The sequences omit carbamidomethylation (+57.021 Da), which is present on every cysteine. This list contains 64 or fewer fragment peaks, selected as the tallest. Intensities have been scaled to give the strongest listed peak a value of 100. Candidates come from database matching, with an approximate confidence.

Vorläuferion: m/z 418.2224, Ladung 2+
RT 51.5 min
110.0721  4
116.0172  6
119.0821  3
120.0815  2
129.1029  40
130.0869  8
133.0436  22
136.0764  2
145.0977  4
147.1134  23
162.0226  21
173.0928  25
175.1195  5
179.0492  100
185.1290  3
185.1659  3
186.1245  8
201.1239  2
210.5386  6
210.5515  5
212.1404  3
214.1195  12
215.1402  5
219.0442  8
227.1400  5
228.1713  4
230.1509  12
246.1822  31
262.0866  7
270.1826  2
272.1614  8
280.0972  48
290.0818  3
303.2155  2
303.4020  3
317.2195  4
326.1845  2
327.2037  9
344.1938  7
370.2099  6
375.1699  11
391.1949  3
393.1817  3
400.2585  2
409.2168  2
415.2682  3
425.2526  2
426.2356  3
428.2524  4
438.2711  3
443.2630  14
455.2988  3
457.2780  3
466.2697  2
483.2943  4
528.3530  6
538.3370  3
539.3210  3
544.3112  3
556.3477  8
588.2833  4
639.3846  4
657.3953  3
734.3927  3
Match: TKNVLTC (99%)
Formula: C34H62N10O12S
Calculated monoisotopic mass: 834.4269 Da
Intensity explained: 55%
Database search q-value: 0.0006
From protein: L-2-hydroxyglutarate dehydrogenase, mitochondrial (L2HGDH, Q9VJ28)
Position in protein: 240-246
Taxon: Drosophila melanogaster
Observed mass: 834.430 Da
Specificity: one end was not made by the enzyme
Order not shown by the fragments: none
Identified fragments: 179.05 is y1; 280.10 is y2; 133.04 is imm C(cam); 443.26 is b4; 214.12 is internal NV; 230.15 is b2; 375.17 is y3-H2O; 327.20 is internal NVL; 186.12 is internal NV-CO; 556.35 is b5; 262.09 is y2-H2O; 344.19 is b3; 528.35 is a5; 215.14 is internal LT; 588.28 is y5-H2O; 639.38 is b6-H2O; 428.25 is internal NVLT; 538.34 is b5-H2O; 426.24 is b4-NH3; 455.30 is internal KNVL; 415.27 is a4; 539.32 is b5-NH3; 212.14 is b2-H2O; 393.18 is y3; 734.39 is y6; 657.40 is b6; 409.22 is p-H2O++; 326.18 is b3-H2O; 425.25 is b4-H2O

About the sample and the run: Sample species: Drosophila melanogaster. The peptides come from proteins digested with trypsin. Fragmentation type: HCD.